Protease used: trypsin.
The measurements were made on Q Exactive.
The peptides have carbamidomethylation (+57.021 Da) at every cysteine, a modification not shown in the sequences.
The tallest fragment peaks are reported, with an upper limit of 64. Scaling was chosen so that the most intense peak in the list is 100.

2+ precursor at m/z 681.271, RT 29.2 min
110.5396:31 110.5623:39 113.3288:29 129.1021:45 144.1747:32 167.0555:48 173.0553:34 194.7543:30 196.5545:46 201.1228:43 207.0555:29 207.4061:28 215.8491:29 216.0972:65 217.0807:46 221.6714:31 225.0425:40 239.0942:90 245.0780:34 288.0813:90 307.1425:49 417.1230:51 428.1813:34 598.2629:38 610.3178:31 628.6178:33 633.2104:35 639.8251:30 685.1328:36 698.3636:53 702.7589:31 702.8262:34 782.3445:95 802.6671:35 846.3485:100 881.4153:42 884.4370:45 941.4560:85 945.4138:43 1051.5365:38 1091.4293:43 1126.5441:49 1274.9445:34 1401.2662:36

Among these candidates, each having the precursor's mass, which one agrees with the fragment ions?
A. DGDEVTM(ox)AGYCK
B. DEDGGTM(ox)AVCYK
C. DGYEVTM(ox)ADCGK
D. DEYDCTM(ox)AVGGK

A = DGDEVTM(ox)AGYCK. b and y ions matched to peaks: 7 for A, 3 for B, 1 for C and 1 for D.

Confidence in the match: 99%
Assigned peaks: 307.14 = y2 | 598.26 = y5 | 846.35 = y7 | 945.41 = y8 | 173.06 = b2 | 288.08 = b3 | 417.12 = b4 | 129.10 = y1-H2O | 782.34 = y7-CH4SO | 881.42 = y8-CH4SO